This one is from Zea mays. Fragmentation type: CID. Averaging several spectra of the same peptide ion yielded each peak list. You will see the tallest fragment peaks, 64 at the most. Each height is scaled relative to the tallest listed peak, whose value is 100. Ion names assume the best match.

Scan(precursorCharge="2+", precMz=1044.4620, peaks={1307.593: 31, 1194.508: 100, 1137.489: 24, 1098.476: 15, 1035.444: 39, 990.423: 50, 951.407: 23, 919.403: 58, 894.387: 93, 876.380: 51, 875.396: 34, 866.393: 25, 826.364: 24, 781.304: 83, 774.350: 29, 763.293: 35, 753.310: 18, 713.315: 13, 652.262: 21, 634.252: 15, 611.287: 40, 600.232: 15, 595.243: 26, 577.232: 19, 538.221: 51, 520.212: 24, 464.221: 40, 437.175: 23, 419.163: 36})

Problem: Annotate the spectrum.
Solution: [(1194.508, "y10"), (894.387, "b8"), (781.304, "b7"), (919.403, "y16++"), (538.221, "b4"), (876.380, "b8-H2O"), (990.423, "y8"), (464.221, "y4"), (611.287, "y5"), (1035.444, "parent-H2O++"), (419.163, "b3-H2O"), (763.293, "b7-H2O"), (875.396, "y7"), (1307.593, "y11"), (774.350, "y6"), (595.243, "b5"), (866.393, "a8"), (520.212, "b4-H2O"), (826.364, "y15++"), (1137.489, "y9"), (437.175, "b3"), (951.407, "b9"), (652.262, "b6"), (577.232, "b5-H2O"), (753.310, "a7"), (634.252, "b6-H2O"), (1098.476, "b10")]

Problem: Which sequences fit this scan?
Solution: {"YSWTGGEIGFDTYFSMAR": "very strong"}

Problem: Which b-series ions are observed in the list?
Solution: b3, b4, b5, b6, b7, b8, b9 and b10.

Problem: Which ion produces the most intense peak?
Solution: For m/z 1194.508, the assignment is y10: the last 10 residues (GFDTYFSMAR), charge 1+.